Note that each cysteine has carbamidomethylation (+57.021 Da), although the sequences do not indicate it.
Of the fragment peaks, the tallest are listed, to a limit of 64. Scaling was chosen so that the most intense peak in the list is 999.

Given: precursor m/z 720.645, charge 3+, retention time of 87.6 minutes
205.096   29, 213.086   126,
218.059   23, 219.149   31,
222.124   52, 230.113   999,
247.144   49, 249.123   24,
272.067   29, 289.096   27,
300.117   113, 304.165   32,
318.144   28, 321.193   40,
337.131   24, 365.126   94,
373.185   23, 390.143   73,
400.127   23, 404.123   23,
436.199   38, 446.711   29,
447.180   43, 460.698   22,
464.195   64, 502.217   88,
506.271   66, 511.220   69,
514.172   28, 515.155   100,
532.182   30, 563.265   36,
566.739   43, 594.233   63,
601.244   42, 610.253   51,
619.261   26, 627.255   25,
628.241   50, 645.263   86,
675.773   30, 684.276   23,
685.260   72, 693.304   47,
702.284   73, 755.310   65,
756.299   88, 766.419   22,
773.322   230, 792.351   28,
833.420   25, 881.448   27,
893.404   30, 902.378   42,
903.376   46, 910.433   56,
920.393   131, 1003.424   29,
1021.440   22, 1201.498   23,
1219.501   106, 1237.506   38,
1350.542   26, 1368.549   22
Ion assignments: 230.113: y2 | 390.143: y3 | 594.233: y5 | 693.304: y6 | 289.096: b2 | 532.182: b4 | 645.263: b5 | 702.284: b6 | 773.322: b7 | 920.393: b8 | 1021.440: b9 | 1237.506: b11 | 1368.549: b12 | 213.086: y2-NH3 | 272.067: b2-NH3 | 400.127: b3-NH3 | 514.172: b4-H2O | 515.155: b4-NH3 | 627.255: b5-H2O | 628.241: b5-NH3 | 684.276: b6-H2O | 685.260: b6-NH3 | 755.310: b7-H2O | 756.299: b7-NH3 | 902.378: b8-H2O | 1003.424: b9-H2O | 1219.501: b11-H2O | 1350.542: b12-H2O | 205.096: internal FG | 218.059: internal GC | 219.149: internal VF-CO | 247.144: internal VF | 249.123: internal FT | 304.165: internal VFG | 365.126: internal FGC | 404.123: internal CQD | 464.195: internal VFGC | 903.376: b8-H2O iso1
Candidates:
#1 QCQDLGAFTESMVVFGCPN: almost certain, 99%
Modified residues: only the fixed ones
Chemical formula: C91H138N24O31S3
Monoisotopic mass: 2158.9122 Da
Intensity explained: 74%
Bonds covered: 13 of 18
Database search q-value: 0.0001
From protein: Complement C3 (C3, P01024)
Residues: 1645-1663
Organism: Homo sapiens
Order not shown by the fragments: Q1-C2, Q3-D4, E10-S11, F15-G16, P18-N19

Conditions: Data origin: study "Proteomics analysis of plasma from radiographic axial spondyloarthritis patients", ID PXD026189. Sample: Homo sapiens. The sample: material: depleted plasma; time: baseline; treatment: none (pre-treatment); clinical group: axial spondyloarthritis, responder. Digestion was done with trypsin. Spectra from Q Exactive HF.